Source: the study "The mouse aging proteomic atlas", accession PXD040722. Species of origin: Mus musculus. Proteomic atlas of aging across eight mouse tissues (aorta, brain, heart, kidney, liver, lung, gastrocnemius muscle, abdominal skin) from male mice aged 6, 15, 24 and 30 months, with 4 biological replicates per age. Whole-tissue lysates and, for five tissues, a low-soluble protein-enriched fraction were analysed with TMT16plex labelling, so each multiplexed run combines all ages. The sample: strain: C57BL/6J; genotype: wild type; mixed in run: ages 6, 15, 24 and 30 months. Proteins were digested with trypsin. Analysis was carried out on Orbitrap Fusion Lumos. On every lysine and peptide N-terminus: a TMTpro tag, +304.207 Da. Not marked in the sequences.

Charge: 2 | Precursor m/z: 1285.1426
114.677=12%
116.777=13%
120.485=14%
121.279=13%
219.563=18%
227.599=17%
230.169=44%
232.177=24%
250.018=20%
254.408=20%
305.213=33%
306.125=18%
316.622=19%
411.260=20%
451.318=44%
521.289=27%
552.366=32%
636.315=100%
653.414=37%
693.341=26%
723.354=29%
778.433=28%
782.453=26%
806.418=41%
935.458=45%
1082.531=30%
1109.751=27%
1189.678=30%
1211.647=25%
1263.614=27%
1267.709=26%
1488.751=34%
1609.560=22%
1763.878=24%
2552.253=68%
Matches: {"SEN[+0.9840]GLEFTSSGSANTETTK": "99%"}
Calculated monoisotopic mass: 2568.2688 Da
Intensity explained: 45%
Backbone bonds with an ion: 10 of 18
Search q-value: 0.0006
Neutral mass: 2568.271 Da
Fragment annotation:
* 636.32 = b3
* 935.46 = b6
* 451.32 = y1
* 806.42 = b5
* 653.41 = y3
* 305.21 = whole tag
* 552.37 = y2
* 1082.53 = b7
* 521.29 = b2
* 693.34 = b4
* 782.45 = y4
* 1763.88 = y14